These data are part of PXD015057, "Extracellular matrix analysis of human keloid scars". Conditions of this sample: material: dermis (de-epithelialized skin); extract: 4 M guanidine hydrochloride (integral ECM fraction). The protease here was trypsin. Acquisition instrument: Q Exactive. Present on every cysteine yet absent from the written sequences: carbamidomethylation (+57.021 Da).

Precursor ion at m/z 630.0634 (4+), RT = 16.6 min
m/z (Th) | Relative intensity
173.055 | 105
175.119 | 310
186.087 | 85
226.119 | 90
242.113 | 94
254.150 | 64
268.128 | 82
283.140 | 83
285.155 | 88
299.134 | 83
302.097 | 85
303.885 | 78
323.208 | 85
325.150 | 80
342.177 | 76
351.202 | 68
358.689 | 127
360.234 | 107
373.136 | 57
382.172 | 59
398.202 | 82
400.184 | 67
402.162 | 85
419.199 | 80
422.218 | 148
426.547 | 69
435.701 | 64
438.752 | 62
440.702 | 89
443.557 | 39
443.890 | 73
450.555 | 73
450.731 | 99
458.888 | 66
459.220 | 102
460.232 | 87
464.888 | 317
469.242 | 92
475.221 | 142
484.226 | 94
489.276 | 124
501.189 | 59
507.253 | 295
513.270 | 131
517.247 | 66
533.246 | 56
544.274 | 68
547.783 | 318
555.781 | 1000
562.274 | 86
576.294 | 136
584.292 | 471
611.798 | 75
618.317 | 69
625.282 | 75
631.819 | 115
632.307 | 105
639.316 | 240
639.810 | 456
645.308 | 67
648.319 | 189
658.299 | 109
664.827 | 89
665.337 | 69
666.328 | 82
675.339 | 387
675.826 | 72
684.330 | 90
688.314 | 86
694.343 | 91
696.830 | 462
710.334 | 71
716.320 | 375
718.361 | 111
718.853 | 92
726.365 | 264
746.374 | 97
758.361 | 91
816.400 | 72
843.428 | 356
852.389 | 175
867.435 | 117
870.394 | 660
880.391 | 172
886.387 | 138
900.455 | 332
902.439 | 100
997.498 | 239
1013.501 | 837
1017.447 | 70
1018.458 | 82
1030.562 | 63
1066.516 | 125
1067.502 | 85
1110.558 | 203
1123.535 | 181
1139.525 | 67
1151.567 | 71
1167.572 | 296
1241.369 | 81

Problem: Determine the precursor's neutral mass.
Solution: Taking the proton mass 1.00728 off the m/z and then multiplying by 4 gives 2516.224 Da.

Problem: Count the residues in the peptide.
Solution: 27 residues.

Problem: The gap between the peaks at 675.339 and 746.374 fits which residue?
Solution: Observed 71.035, residue mass 71.037, matched to alanine (A).

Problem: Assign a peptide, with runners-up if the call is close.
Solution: GDTGAKGEPGPVGVQGPP(ox)GPAGEEGKR
Estimated probability: 0.90

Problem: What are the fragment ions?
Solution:
y1 175.12
y3 360.23
y4 489.28
y5 618.32
y6 675.34
y7 746.37
y8 843.43
y8 2+ 422.22
y9 900.46
y9 2+ 450.73
y10 1013.50
y10 2+ 507.25
y11 1110.56
y11 2+ 555.78
y12 1167.57
y12 2+ 584.29
y13 2+ 648.32
y15 2+ 726.37
b2 173.06
b5 402.16
b8 716.32
b10 870.39
b10 2+ 435.70
b11 2+ 484.23
b12 1066.52
b13 1123.54
b13 2+ 562.27
b14 2+ 611.80
b15 2+ 675.83
y13-H2O 2+ 639.32
y13-NH3 2+ 639.81
b10-H2O 852.39
b11-H2O 2+ 475.22
int(QG) 186.09
int(GPA) 226.12
int(GPV) 254.15
int(GPP(ox)) 268.13
int(QGP) 283.14
int(GVQ) 285.16
int(GPP(ox)G) 325.15
int(GVQG) 342.18
int(PGPV) 351.20
int(GEEG) 373.14

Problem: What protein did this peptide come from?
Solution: Collagen alpha-1(I) chain (COL1A1, P02452), residues 443 to 469.